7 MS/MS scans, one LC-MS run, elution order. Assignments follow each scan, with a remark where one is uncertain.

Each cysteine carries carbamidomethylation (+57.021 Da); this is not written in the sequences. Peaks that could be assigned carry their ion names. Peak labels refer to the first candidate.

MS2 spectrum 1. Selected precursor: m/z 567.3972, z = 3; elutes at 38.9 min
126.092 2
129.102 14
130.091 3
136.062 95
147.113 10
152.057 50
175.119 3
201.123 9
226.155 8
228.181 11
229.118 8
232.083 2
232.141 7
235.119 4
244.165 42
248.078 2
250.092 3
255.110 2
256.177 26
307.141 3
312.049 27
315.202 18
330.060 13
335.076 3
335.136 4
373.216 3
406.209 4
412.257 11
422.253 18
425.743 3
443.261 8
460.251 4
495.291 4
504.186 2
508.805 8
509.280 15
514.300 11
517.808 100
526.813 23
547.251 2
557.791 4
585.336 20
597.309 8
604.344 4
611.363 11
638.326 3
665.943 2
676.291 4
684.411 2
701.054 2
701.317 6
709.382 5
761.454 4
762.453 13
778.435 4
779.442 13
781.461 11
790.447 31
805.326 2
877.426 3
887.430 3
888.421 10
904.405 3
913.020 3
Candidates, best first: not identified
Measured neutral mass: 1699.170 Da

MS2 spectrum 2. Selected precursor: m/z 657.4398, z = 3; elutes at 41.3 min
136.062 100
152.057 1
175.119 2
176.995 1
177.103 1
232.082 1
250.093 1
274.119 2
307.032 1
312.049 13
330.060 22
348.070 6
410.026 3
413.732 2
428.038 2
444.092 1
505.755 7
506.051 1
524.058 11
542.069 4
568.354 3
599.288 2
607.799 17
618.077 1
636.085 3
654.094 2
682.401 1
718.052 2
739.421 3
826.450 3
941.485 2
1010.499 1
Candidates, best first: no peptide assigned
Measured neutral mass: 1969.298 Da

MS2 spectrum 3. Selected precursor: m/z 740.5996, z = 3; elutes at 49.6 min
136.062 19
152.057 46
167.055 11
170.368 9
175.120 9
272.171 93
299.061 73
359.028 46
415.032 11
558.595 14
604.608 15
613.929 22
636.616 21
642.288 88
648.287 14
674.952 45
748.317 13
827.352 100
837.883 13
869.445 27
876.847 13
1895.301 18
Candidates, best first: unidentified
Measured neutral mass: 2218.777 Da

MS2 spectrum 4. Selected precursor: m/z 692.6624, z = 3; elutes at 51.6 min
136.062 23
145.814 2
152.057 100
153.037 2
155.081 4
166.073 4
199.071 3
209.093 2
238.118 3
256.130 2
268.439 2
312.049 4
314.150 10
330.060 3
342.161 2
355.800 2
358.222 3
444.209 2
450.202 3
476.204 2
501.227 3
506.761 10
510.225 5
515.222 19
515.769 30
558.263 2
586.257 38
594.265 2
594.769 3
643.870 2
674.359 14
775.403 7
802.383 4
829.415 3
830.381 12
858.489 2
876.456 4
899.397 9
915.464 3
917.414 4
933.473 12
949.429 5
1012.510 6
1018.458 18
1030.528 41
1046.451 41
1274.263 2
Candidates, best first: not identified
Measured neutral mass: 2074.965 Da

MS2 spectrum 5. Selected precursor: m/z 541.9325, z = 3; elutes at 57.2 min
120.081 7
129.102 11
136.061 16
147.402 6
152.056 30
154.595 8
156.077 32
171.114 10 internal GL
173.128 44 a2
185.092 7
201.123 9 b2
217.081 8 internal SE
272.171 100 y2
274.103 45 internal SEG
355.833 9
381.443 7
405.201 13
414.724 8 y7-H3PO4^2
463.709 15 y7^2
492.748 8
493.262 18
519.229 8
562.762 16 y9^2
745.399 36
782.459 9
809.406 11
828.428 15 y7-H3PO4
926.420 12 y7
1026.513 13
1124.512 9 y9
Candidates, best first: {"ISEGLPTPTKM[+15.9949]T[+79.9663]PR": 0.80, "ISEGLPTPT[+79.9663]KM[+15.9949]TPR": 0.05}
Source protein: Retinoblastoma-associated protein (RB1, P06400)
Position in protein: 815-828
Measured neutral mass: 1622.776 Da

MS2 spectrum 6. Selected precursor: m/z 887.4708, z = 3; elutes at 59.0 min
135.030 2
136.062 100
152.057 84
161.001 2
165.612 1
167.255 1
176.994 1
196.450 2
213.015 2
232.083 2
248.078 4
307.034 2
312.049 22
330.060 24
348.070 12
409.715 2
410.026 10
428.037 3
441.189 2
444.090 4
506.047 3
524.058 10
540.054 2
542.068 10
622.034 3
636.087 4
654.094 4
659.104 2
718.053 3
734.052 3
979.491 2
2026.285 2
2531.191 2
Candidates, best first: no confident match
Measured neutral mass: 2659.391 Da

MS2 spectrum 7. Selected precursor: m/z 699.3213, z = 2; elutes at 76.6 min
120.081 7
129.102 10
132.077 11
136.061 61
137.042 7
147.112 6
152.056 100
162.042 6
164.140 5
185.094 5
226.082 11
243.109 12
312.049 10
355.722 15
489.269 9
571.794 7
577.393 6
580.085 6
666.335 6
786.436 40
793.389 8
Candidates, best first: no reliable match
Measured neutral mass: 1396.628 Da

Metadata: Species: Homo sapiens. The study asks how bone marrow adipocytes change the signalling of acute lymphoblastic leukaemia cells. Nalm-6 cells were co-cultured with 3T3-L1 adipocytes or pre-adipocytes for 24 or 72 h, then profiled by label-free phosphoproteomics. There were two biological replicates per condition, each injected twice. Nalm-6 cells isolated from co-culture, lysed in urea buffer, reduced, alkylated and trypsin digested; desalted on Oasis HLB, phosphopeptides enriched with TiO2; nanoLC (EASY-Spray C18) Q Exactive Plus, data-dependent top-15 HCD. Sample details: strain: Nalm-6; material: leukaemia cells isolated from co-culture; health: acute lymphoblastic leukaemia; medium: RPMI 1640 with 10% FBS; extract: phosphopeptides (TiO2 enrichment). The proteins underwent trypsin digestion.